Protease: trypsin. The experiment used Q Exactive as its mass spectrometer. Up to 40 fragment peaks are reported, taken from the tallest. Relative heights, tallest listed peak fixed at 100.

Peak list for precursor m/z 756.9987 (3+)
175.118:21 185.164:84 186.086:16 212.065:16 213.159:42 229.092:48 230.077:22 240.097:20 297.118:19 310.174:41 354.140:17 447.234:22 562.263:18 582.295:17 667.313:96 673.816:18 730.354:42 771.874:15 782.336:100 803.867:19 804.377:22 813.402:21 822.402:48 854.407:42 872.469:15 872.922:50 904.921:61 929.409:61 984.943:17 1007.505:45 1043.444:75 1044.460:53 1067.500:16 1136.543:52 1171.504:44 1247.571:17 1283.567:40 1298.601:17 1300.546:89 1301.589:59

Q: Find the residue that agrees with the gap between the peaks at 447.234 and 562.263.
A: Here the gap is 115.029, a match for aspartate (D) with its residue mass of 115.027.

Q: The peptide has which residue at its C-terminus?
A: It is lysine (K).

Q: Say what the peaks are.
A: y2 +YK = 310.17 | y3 +H = 447.23 | y4 +D = 562.26 | y10 = 1247.57 | y11^2+ +V = 673.82 | y12^2+ +L = 730.35 | y13^2+ +M(ox) = 803.87 | y14^2+ +T = 854.41 | y15^2+ +T = 904.92 | y16^2+ +C(cam) = 984.94 | b3 +AGG = 186.09 | y13-CH4SO^2+ = 771.87 | y14-CH4SO^2+ = 822.40 | y15-CH4SO^2+ = 872.92 | internal GGD = 230.08

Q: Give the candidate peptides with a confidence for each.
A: AGGDC(cam)TTM(ox)LVLDREGDDHYK (0.99)

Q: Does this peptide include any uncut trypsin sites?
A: The chain stayed uncut after R13, which makes 1.

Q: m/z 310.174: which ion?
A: Assignment for m/z 310.174: y2, i.e. the last 2 residues (YK), charge 1+.